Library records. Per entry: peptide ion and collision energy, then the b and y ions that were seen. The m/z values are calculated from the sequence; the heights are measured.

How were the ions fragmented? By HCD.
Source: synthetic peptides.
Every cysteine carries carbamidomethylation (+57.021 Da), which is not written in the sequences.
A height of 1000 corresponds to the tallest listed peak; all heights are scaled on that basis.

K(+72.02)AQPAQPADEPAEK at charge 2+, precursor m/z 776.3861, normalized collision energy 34
147.113 ... 101 y1
272.160 ... 598 b2
276.155 ... 63 y2
347.193 ... 44 y3
400.219 ... 922 b3
428.706 ... 17 y8²⁺
444.245 ... 624 y4
497.272 ... 39 b4
568.309 ... 87 b5
573.288 ... 224 y5
576.780 ... 14 y11²⁺
688.315 ... 103 y6
696.367 ... 48 b6
759.352 ... 65 y7
856.405 ... 1000 y8
984.463 ... 51 y9
1055.500 ... 79 y10
1152.553 ... 777 y11
1280.612 ... 19 y12
1351.649 ... 29 y13

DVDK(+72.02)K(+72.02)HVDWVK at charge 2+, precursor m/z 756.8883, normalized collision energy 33
147.113 ... 864 y1
215.103 ... 451 b2
246.181 ... 402 y2
330.130 ... 117 b3
392.211 ... 33 y6²⁺
432.261 ... 481 y3
434.214 ... 23 b6²⁺
492.269 ... 71 y7²⁺
530.246 ... 280 b4
541.262 ... 47 b8²⁺
547.287 ... 584 y4
592.327 ... 330 y8²⁺
634.301 ... 67 b9²⁺
646.356 ... 381 y5
649.841 ... 472 y9²⁺
699.375 ... 135 y10²⁺
730.362 ... 185 b5
783.415 ... 982 y6
867.421 ... 730 b6
966.489 ... 384 b7
983.531 ... 622 y7
1081.516 ... 1000 b8
1183.647 ... 192 y8
1267.595 ... 402 b9
1298.674 ... 436 y9
1366.664 ... 210 b10

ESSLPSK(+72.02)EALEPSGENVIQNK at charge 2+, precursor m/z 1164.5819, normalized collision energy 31
147.113 ... 32 y1
261.156 ... 101 y2
304.114 ... 163 b3
389.214 ... 190 y3
417.198 ... 33 b4
502.298 ... 196 y4
514.251 ... 276 b5
601.283 ... 30 b6
601.367 ... 27 y5
699.865 ... 24 y13²⁺
715.410 ... 55 y6
742.859 ... 5 b14²⁺
801.399 ... 33 b7
844.452 ... 11 y7
901.474 ... 59 y8
956.487 ... 292 y17²⁺
988.506 ... 26 y9
1013.029 ... 19 y18²⁺
1085.559 ... 1000 y10
1114.563 ... 59 b10
1214.601 ... 255 y11
1243.605 ... 13 b11
1327.685 ... 67 y12
1398.722 ... 140 y13
1527.765 ... 78 y14
1911.966 ... 23 y17
1939.949 ... 19 b18

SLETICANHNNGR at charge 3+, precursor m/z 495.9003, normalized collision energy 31
175.119 ... 543 y1
201.123 ... 948 b2
232.140 ... 112 y2
299.146 ... 122 y5²⁺
330.166 ... 99 b3
346.183 ... 151 y3
356.168 ... 71 y6²⁺
391.686 ... 150 y7²⁺
431.214 ... 128 b4
460.226 ... 400 y4
471.702 ... 1000 y8²⁺
528.244 ... 511 y9²⁺
570.759 ... 28 b10²⁺
578.767 ... 531 y10²⁺
597.285 ... 284 y5
643.289 ... 761 y11²⁺
699.831 ... 30 y12²⁺
711.328 ... 394 y6
782.365 ... 318 y7
942.396 ... 543 y8
1055.480 ... 98 y9

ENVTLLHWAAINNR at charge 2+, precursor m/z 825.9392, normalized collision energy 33
175.119 ... 474 y1
244.093 ... 301 b2
343.161 ... 89 b3
403.205 ... 103 y3
444.209 ... 122 b4
491.254 ... 218 y8²⁺
516.289 ... 84 y4
587.326 ... 180 y5
658.363 ... 587 y6
807.436 ... 100 b7
844.442 ... 826 y7
981.501 ... 1000 y8
1094.585 ... 683 y9
1207.669 ... 191 y10
1308.717 ... 248 y11